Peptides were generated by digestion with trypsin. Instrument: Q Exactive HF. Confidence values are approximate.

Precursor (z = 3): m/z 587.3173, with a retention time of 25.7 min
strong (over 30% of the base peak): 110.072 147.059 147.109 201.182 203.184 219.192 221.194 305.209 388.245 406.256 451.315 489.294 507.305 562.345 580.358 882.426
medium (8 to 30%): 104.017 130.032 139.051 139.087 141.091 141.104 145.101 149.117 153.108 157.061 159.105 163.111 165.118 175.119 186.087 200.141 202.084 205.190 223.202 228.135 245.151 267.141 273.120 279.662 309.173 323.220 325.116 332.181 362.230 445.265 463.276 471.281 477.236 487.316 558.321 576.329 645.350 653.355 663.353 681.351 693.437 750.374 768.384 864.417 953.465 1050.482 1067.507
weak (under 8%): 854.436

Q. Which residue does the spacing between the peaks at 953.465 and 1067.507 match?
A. gap=114.042; residue=asparagine (N); residue mass=114.043

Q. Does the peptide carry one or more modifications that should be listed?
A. Yes, namely an iTRAQ 8-plex tag on the N-terminus, propionamide on C3 and an iTRAQ 8-plex tag on K10.

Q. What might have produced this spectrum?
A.
  (+304.21)-TTC(+71.04)SNANLEK(+304.21) | 90%

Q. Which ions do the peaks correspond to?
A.
| m/z | ion |
|---|---|
| 273.120 | internal-SNA |
| 305.209 | tag ion |
| 406.256 | b1 |
| 451.315 | y1 |
| 489.294 | b2-H2O |
| 507.305 | b2 |
| 562.345 | y2-H2O |
| 580.358 | y2 |
| 653.355 | a3 |
| 681.351 | b3 |
| 693.437 | y3 |
| 750.374 | b4-H2O |
| 768.384 | b4 |
| 854.436 | a5 |
| 864.417 | b5-H2O |
| 882.426 | b5 |
| 953.465 | b6 |
| 1050.482 | b7-NH3 |
| 1067.507 | b7 |

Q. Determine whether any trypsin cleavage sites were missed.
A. Missed sites: 0.

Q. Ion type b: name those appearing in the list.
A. b1, b2, b3, b4, b5, b6 and b7.